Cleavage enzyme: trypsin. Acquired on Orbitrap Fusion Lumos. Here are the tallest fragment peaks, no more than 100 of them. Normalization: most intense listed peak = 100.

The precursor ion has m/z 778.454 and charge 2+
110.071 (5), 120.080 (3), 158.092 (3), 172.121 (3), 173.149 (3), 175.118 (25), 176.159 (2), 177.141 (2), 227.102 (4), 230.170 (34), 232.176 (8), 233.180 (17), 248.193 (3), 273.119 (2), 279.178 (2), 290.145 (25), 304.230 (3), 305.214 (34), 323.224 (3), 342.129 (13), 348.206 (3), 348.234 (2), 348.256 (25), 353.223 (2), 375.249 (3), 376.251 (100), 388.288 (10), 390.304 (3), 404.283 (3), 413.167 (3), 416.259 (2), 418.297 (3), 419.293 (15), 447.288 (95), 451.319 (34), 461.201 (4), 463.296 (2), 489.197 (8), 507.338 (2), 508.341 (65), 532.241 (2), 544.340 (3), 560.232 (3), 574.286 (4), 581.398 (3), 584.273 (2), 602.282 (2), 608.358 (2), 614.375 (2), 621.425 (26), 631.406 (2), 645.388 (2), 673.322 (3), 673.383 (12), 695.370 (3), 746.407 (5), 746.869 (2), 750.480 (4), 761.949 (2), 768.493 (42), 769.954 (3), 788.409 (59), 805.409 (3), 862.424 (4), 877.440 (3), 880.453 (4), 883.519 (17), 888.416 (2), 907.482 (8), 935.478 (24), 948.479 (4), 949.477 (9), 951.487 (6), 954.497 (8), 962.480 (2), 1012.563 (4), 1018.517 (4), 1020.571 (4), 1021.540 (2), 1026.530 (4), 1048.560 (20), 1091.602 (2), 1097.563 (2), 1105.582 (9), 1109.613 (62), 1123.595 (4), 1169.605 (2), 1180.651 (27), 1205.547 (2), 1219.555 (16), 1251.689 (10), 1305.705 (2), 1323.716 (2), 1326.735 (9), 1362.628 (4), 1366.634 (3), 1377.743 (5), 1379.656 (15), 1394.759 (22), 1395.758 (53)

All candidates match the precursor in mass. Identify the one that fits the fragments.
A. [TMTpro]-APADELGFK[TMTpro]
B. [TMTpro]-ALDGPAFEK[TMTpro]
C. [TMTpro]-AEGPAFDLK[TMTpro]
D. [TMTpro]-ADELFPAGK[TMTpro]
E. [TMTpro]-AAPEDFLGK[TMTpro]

Answer: E, [TMTpro]-AAPEDFLGK[TMTpro]. Matching b and y ions: 8 for A, 4 for B, 4 for C, 6 for D and 16 for E.

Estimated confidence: secure, 99%
Labelled peaks: 376.251 -> b1+, 447.288 -> b2+, 508.341 -> y2+, 1109.613 -> y7+, 788.409 -> b5+, 768.493 -> y4+, 305.214 -> whole tag, 451.319 -> y1+, 1180.651 -> y8+, 621.425 -> y3+, 348.256 -> a1+, 935.478 -> b6+, 1048.560 -> b7+, 883.519 -> y5+, 419.293 -> a2+, 342.129 -> int. PED, 673.383 -> b4+, 1105.582 -> b8+, 489.197 -> int. PEDF, 907.482 -> a6+, 227.102 -> int. PE, 1012.563 -> y6+, 750.480 -> y4-H2O+, 1020.571 -> a7+, 413.167 -> int. APED, 120.080 -> F immonium, 544.340 -> b3+, 1091.602 -> y7-H2O+, 602.282 -> int. PEDFL, 645.388 -> a4+